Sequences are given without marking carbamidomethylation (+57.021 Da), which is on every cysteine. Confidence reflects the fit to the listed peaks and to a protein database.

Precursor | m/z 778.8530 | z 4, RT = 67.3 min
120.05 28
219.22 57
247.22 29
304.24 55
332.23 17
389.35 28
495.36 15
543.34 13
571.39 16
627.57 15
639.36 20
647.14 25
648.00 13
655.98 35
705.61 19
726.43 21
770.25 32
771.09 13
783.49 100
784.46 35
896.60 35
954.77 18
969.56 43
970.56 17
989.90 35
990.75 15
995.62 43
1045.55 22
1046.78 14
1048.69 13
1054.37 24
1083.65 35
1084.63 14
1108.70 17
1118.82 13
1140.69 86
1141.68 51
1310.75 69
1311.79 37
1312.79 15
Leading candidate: TM(+15.99)EVSANQEEADDFSPHCPSIDTFLKK
Certainty: low, 60%
Competing matches: none
Identified fragments: immonium F 120.05 | b14-H2O^2 783.49 | y15^2 896.60 | y17^2 989.90 | y9 1048.69 | y18^2 1054.37 | y19^2 1118.82

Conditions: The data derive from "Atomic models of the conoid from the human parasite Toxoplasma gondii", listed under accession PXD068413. The sample derives from Toxoplasma gondii. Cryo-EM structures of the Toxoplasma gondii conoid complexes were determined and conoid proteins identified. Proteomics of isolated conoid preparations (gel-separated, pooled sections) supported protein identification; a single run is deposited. The peptides come from proteins digested with trypsin. Spectrometer: Orbitrap Eclipse. Fragments were measured at unit resolution, so match them within 0.5 m/z.